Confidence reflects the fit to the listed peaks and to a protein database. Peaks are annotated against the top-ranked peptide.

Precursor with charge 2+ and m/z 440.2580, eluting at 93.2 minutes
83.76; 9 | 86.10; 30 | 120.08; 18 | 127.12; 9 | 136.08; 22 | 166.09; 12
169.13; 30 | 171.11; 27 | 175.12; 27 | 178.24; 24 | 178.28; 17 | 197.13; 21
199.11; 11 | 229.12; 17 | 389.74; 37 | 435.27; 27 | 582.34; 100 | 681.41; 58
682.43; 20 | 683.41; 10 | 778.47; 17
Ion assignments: y1 175.12 | y3 435.27 | y4 582.34 | y5 681.41 | y6 778.47 | y6 2+ 389.74 | b2 199.11 | a2 171.11 | internal-PV-CO 169.13 | internal-PV 197.13 | Imm-L/I 86.10 | Imm-F 120.08
Rank 1: TPVFFLR
Chance of being right: 0.90
Not ruled out: TPVFFIR, probability 0.05
The I/L forms fit the peaks equally well.
Chemical formula: C44H66N10O9
Calculated monoisotopic mass: 878.5014 Da
Error: +0.0 ppm
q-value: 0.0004
Neutral mass: 878.501 Da
Peptide ends: one end was not made by the enzyme
Residues whose order the peaks leave open: F5-L6

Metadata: The sample: organism: Saccharomyces cerevisiae. For digestion, trypsin was used. Ions fragmented via HCD.